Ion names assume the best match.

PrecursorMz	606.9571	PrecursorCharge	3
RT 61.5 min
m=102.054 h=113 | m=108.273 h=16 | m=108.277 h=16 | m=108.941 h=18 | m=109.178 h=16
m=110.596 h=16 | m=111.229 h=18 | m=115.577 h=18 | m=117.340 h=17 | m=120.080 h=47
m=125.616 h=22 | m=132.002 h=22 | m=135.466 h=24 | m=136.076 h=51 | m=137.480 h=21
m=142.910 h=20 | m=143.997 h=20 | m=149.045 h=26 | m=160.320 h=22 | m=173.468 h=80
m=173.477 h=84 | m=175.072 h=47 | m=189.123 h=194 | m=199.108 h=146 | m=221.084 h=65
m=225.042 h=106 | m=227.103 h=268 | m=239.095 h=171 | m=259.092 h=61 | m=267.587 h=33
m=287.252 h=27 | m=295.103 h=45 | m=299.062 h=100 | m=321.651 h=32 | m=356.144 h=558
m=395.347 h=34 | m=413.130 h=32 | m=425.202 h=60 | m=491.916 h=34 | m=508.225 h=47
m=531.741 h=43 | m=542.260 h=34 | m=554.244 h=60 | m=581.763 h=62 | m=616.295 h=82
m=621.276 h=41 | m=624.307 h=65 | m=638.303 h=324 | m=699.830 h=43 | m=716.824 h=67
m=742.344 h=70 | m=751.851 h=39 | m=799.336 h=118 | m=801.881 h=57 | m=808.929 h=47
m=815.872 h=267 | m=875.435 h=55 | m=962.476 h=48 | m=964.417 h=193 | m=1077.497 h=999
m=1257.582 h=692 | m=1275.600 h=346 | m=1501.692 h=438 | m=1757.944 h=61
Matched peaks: 102.054 [immonium E] | 120.080 [immonium F] | 136.076 [immonium Y] | 175.072 [a2] | 189.123 [y2] | 199.108 [internal PT] | 227.103 [internal PE] | 259.092 [internal EE] | 356.144 [internal PEE] | 425.202 [internal PTPE] | 554.244 [internal PTPEE] | 638.303 [b11^2+] | 742.344 [b13-18^2+] | 799.336 [b7-18] | 815.872 [b14^2+] | 964.417 [b8] | 1077.497 [b9] | 1257.582 [b11-18] | 1275.600 [b11] | 1501.692 [b13]
Best hit: DSGYEKHFLPTPEELG (prob. 0.90)
Mods: none | Theoretical neutral mass: 1817.8472 Da | Mass error: +1.3 ppm | Intensity explained: 72% | Bonds covered: 5 of 15 | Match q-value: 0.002 | Protein: Interleukin-27 receptor subunit alpha (IL27RA, Q6UWB1) | Species: Homo sapiens

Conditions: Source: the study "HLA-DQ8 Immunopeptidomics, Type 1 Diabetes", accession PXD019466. The sample under study is from Homo sapiens. Sample details: material: B lymphoblastoid cells (EBV-transformed), HLA-DQ8 immunopurified peptides; extract: anti-HLA-DQ immunoaffinity, acid elution. Keep in mind that nobody digested this sample with a protease before measuring it. Analysis was carried out on Orbitrap Fusion.